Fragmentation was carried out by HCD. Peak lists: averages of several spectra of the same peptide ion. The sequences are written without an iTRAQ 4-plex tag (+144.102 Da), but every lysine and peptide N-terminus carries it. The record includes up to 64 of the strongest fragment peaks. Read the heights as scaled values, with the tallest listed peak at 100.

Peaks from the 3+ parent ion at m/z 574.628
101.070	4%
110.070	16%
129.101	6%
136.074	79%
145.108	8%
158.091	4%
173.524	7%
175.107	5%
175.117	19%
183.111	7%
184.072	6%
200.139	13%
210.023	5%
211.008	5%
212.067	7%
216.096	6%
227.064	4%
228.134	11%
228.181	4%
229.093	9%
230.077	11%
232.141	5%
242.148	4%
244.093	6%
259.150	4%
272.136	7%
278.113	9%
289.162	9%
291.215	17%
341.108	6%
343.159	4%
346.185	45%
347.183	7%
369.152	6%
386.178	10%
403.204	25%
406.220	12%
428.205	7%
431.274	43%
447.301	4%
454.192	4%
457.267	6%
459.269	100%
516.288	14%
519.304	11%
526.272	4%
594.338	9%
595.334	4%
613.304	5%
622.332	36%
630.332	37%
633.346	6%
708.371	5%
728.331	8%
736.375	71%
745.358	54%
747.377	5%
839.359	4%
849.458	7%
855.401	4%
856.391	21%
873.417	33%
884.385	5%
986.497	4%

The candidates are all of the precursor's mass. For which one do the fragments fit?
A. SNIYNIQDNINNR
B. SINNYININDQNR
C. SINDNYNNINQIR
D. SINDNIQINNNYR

A: SNIYNIQDNINNR. Matched b and y ions: 14 for A, 8 for B, 3 for C and 3 for D.

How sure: confident, 99%
Assigned peaks:
101.07  imm. Q
136.07  imm. Y
145.11  intact tag
158.09  y1-NH3
175.12  y1
200.14  internal NI-CO
216.10  internal QD-CO
228.13  internal NI
229.09  internal NN
230.08  internal DN
232.14  b1
242.15  internal IQ
244.09  internal QD
272.14  y2-NH3
278.11  internal YN
289.16  y2
343.16  internal DNI
346.19  b2
347.18  b2 isotope
386.18  y3-NH3
403.20  y3
428.21  y7-H2O 2+
431.27  a3
459.27  b3
516.29  y4
594.34  a4
595.33  a4 isotope
613.30  y5-NH3
622.33  b4
630.33  y5
708.37  a5
728.33  y6-NH3
736.38  b5
745.36  y6
849.46  b6
855.40  y7-H2O
856.39  y7-NH3
873.42  y7
986.50  y8